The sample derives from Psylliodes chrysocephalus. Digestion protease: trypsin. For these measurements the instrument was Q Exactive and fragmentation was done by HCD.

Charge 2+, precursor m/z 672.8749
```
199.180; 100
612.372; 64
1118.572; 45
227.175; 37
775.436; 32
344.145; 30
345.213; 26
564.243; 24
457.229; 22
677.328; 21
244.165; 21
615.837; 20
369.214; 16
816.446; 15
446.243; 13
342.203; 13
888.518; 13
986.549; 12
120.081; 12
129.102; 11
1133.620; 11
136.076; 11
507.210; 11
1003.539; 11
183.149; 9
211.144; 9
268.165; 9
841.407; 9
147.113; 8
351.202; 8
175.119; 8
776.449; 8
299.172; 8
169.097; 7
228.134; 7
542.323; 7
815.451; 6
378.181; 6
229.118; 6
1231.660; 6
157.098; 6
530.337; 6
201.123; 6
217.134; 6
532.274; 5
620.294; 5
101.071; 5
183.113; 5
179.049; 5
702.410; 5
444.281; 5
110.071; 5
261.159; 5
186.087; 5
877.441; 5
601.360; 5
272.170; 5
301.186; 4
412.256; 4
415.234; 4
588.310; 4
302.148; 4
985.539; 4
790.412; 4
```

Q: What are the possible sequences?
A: {"LLDDLYPAVTPK": 0.99}

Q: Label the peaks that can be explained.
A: 129.102: y1-H2O, 136.076: imm Y, 147.113: y1, 169.097: int. PA, 183.113: int. VT-H2O, 199.180: a2, 201.123: int. VT, 227.175: b2, 229.118: int. LD, 244.165: y2, 268.165: int. PAV, 342.203: b3, 344.145: int. LDD, 345.213: y3, 369.214: int. PAVT, 444.281: y4, 457.229: b4, 507.210: int. DDLY, 612.372: y6, 775.436: y7, 888.518: y8, 985.539: y9-H2O, 1003.539: y9, 1118.572: y10, 1231.660: y11

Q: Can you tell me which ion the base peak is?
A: At m/z 199.180 the ion is a2, which denotes the first 2 residues (LL), charge 1+, minus CO.

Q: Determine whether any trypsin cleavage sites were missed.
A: There are none.

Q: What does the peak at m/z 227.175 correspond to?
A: mz=227.175; ion=b2; description=the first 2 residues (LL), charge 1+

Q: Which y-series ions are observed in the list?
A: y1, y2, y3, y4, y6, y7, y8, y9, y10 and y11.